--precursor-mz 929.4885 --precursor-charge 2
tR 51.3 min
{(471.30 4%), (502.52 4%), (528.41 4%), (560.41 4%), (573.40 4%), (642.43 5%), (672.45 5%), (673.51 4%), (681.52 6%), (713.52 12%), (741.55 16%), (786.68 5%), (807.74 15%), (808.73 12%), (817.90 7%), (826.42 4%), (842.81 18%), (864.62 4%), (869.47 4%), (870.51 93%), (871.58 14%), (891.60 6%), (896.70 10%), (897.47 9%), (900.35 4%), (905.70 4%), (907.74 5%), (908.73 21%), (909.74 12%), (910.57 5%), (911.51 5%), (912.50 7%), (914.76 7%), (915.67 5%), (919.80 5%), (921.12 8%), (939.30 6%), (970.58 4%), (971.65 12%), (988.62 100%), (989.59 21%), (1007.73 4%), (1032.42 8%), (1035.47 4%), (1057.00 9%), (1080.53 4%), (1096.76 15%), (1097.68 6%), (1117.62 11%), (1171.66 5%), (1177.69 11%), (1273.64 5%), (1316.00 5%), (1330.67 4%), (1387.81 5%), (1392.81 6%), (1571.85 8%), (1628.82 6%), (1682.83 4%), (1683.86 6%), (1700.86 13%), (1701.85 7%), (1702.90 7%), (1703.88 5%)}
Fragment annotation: 471.30 is b3 | 528.41 is b4 | 642.43 is b6 | 681.52 is y5 | 713.52 is a7 | 741.55 is b7 | 870.51 is b8 | 871.58 is b8 13C | 891.60 is y7 | 970.58 is y8-H2O | 971.65 is y8-NH3 | 988.62 is y8 | 989.59 is y8 13C | 1117.62 is y9 | 1177.69 is b11 | 1273.64 is y11 | 1330.67 is y12 | 1387.81 is y13 | 1392.81 is b13 | 1571.85 is y15 | 1683.86 is b15
Hits:
1. [+229.1629]-GPSGGGVEPPLSQYQR (99%)
Mods: a TMT 6/10/11-plex tag on the N-terminus | Formula: C78[13C]4H129N22[15N]O26 | Precursor error: +2.2 ppm | Share of listed intensity explained: 54% | Backbone bonds with an ion: 11 of 15 | Neutral mass: 1856.962 Da

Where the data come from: Taxonomy: Mus musculus. Sample conditions: strain: CL4 TCR transgenic BALB/c; material: CD8+ cytotoxic T cells; medium: IL-2 medium; extract: streptavidin pull-down of APEX2 biotinylated proteins. Digested with trypsin. Fragmentation by CID; spectra measured on Orbitrap Fusion. The fragment scans are low resolution (about ±0.5 m/z).